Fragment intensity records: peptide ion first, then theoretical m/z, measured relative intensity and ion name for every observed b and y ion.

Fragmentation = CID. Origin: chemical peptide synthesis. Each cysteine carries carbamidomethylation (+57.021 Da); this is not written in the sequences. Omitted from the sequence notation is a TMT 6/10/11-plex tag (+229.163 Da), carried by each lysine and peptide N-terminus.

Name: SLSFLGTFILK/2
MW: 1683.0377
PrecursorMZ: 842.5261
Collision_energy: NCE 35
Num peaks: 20
317.202 17 b1
376.276 51 y1
430.286 21 b2
489.360 54 y2
517.318 36 b3
602.444 33 y3
664.387 55 b4
684.429 1 y10++
749.512 45 y4
777.471 70 b5
850.560 16 y5
907.581 100 y6
935.540 26 b7
1020.665 47 y7
1082.608 22 b8
1167.734 30 y8
1195.692 37 b9
1254.766 31 y9
1308.776 32 b10
1367.850 13 y10

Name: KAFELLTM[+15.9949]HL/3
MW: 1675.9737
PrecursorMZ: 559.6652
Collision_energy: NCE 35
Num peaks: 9
269.161 24 y2
467.792 12 b4++
510.265 12 y8++
517.244 12 y4
524.334 18 b5++
580.876 41 b6++
631.400 47 b7++
704.917 100 b8++
773.447 12 b9++

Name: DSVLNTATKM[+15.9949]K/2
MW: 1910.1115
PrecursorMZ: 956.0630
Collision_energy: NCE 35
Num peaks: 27
345.197 18 b1
376.276 15 y1
432.229 6 b2
523.311 8 y2
526.831 4 y5++
531.298 25 b3
577.354 6 y6++
634.376 8 y7++
644.382 30 b4
690.918 1 y8++
694.911 7 b9++
758.425 20 b5
768.429 13 b10++
783.968 100 y10++
859.472 16 b6
880.569 11 y3
930.509 16 b7
981.617 15 y4
1031.557 14 b8
1052.654 14 y5
1153.702 12 y6
1267.744 36 y7
1380.828 15 y8
1388.815 21 b9
1479.897 4 y9
1535.850 7 b10
1566.929 24 y10